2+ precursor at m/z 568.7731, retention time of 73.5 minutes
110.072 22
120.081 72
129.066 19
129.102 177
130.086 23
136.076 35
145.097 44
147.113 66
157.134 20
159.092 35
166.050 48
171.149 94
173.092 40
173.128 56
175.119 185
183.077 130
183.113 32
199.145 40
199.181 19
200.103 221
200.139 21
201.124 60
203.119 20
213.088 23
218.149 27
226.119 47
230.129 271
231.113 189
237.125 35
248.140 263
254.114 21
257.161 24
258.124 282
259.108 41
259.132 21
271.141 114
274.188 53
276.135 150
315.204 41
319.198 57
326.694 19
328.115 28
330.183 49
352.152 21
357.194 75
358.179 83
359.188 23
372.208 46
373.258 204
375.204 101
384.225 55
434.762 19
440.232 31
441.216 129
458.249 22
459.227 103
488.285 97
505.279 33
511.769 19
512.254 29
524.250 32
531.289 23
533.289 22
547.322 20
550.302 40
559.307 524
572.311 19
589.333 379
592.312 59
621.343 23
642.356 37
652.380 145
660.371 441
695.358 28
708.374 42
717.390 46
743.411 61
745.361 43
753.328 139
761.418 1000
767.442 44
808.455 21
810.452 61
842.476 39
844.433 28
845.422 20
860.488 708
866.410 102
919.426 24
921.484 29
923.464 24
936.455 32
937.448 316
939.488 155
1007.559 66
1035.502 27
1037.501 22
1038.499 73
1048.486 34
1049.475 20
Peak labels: 129.102 y(1)-H2O, 130.086 y(1)-NH3, 147.113 y(1), 159.092 imm(W), 183.077 b(2)-NH3, 200.103 b(2), 200.139 y(2)-H2O, 201.124 y(2)-NH3, 218.149 y(2), 254.114 b(3)-NH3, 271.141 b(3), 319.198 y(3), 384.225 b(4), 505.279 y(4), 524.250 y(9)-H2O(2+), 592.312 y(5), 753.328 y(6), 866.410 y(7), 937.448 y(8), 1048.486 y(9)-NH3
Best match: AQALC(cm)SWTAK - 0.99
Elemental formula: C49H77N13O16S; Intensity explained: 19%; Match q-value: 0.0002; Protein: Intersectin-2 (ITSN2, Q9NZM3); Position in protein: 903-912; Protein's organism: Homo sapiens; Neutral mass: 1135.532 Da; Residues the ladder does not order: A1-Q2
Probable co-eluting peptide: QFVTATDVVR (2+), giving 175.119 y(1), 274.188 y(2), 276.135 b(2), 373.258 y(3), 375.204 b(3), 488.285 y(4), 589.333 y(5), 660.371 y(6), 761.418 y(7), 860.488 y(8), 1007.559 y(9)

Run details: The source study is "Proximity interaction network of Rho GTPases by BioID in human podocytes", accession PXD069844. Taxonomy: Homo sapiens. Conditions of this sample: material: immortalized podocytes, streptavidin pulldown; treatment: BioID bait Rac1; genotype: nucleotide-free mutant. The enzyme used for digestion was trypsin. What were the spectra measured on? Orbitrap Fusion.